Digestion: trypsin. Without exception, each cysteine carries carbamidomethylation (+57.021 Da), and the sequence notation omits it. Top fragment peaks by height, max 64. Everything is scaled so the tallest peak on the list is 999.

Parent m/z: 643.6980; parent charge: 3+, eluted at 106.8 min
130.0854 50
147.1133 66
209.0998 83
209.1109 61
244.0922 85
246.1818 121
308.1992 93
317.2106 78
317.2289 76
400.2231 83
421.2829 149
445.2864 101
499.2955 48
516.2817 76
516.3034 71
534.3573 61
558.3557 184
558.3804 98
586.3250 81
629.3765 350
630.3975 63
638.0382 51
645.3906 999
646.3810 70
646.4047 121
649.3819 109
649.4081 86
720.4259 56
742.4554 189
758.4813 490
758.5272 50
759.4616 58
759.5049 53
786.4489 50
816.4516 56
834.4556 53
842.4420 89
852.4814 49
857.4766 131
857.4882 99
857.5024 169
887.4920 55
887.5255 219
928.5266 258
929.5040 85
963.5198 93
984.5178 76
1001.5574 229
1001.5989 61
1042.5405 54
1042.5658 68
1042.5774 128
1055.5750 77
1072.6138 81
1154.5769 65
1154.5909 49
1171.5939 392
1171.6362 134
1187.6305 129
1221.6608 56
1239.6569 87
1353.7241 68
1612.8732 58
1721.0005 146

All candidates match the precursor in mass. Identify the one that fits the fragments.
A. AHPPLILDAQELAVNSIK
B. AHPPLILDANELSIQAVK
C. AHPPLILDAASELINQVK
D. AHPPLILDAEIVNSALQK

Selected: B, AHPPLILDANELSIQAVK. Matched b and y ions: 10 for A, 19 for B, 12 for C and 10 for D.

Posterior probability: 99%
Ions assigned: 147.1133 (y1); 246.1818 (y2); 558.3557 (y5); 645.3906 (y6); 758.4813 (y7); 887.5255 (y8); 1001.5574 (y9); 1072.6138 (y10); 1187.6305 (y11); 1721.0005 (y16); 209.0998 (b2); 629.3765 (b6); 742.4554 (b7); 857.4882 (b8); 928.5266 (b9); 1042.5658 (b10); 1171.5939 (b11); 1612.8732 (b15); 842.4420 (b16++); 130.0854 (y1-NH3); 984.5178 (y9-NH3); 1055.5750 (y10-NH3); 852.4814 (y16-NH3++); 1154.5909 (b11-NH3); 1353.7241 (b13-H2O); 244.0922 (int. NE); 308.1992 (int. PPL); 421.2829 (int. PPLI)